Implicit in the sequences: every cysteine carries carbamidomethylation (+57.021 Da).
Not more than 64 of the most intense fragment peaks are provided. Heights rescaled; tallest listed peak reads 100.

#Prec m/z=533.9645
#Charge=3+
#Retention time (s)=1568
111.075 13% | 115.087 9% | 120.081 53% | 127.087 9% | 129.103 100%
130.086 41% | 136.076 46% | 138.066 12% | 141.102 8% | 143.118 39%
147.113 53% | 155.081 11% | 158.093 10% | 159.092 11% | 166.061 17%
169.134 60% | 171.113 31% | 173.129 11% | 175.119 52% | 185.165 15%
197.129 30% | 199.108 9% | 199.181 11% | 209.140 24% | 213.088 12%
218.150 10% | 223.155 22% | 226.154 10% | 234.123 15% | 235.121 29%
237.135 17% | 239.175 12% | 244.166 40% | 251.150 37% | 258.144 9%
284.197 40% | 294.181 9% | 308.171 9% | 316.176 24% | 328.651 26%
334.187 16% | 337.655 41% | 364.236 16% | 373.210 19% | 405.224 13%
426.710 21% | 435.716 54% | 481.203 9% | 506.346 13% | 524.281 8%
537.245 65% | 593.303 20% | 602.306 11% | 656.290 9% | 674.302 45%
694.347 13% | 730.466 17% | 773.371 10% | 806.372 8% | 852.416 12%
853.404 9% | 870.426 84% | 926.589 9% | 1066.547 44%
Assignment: GLLLHPVPVHTTCR
Estimated probability: 0.99
Also possible: none in contention
Calculated monoisotopic mass: 1598.8715 Da; Order taken from the database: G1-L2, P6-V7, T11-C13
Matched peaks: 175.119 [y1 +R]; 537.245 [y4 +TTC]; 674.302 [y5 +H]; 337.655 [y5^2]; 773.371 [y6 +V]; 870.426 [y7 +P]; 435.716 [y7^2]; 1066.547 [y9 +PV]; 602.306 [y10^2 +H]; 171.113 [b2 +GL]; 284.197 [b3 +L]; 730.466 [b7]; 926.589 [b9 +PV]; 158.093 [y1-NH3]; 656.290 [y5-H2O]; 328.651 [y5-H2O^2]; 852.416 [y7-H2O]; 853.404 [y7-NH3]; 426.710 [y7-H2O^2]; 593.303 [y10-H2O^2]; 143.118 [a2]; 169.134 [internal-PV-CO]; 197.129 [internal-PV]; 209.140 [internal-VH-CO]; 223.155 [internal-LH-CO]; 235.121 [internal-HP]; 237.135 [internal-VH]; 251.150 [internal-LH]; 294.181 [internal-PVP]; 334.187 [internal-HPV]; 364.236 [internal-LLH]

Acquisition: Species: Trichuris suis. Digestion: trypsin. The experiment used Q Exactive as its mass spectrometer.